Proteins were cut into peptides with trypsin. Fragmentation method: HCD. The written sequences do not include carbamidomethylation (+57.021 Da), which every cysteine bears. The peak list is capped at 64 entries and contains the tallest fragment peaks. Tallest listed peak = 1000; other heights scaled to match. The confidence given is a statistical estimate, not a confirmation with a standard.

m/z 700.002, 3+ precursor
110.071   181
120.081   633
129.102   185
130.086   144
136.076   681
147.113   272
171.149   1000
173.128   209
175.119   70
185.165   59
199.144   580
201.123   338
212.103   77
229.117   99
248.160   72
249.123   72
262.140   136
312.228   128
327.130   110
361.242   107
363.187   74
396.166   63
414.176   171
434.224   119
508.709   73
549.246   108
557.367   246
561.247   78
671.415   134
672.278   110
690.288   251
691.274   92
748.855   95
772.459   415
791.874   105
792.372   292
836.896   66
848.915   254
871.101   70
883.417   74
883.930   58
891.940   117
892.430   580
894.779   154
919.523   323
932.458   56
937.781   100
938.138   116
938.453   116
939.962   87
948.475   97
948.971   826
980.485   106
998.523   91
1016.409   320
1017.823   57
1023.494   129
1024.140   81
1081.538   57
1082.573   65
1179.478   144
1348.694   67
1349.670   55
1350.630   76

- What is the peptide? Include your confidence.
  EFHFEPNDYFTNPVLTK (99%)

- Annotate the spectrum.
  imm H 110.071, imm F 120.081, y(1)-H2O 129.102, y(1)-NH3 130.086, imm Y 136.076, y(1) 147.113, y(2) 248.160, a(2) 249.123, internal PND 327.130, y(3) 361.242, b(3)-H2O 396.166, b(3) 414.176, b(8)++ 508.709, y(5) 557.367, b(4) 561.247, y(6) 671.415, b(5)-H2O 672.278, b(5) 690.288, y(7) 772.459, y(8) 919.523, b(8) 1016.409, y(9) 1082.573, b(9) 1179.478

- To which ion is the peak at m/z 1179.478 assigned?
  m/z 1179.478 is assigned as b(9), that is, the first 9 residues (EFHFEPNDY), charge 1+.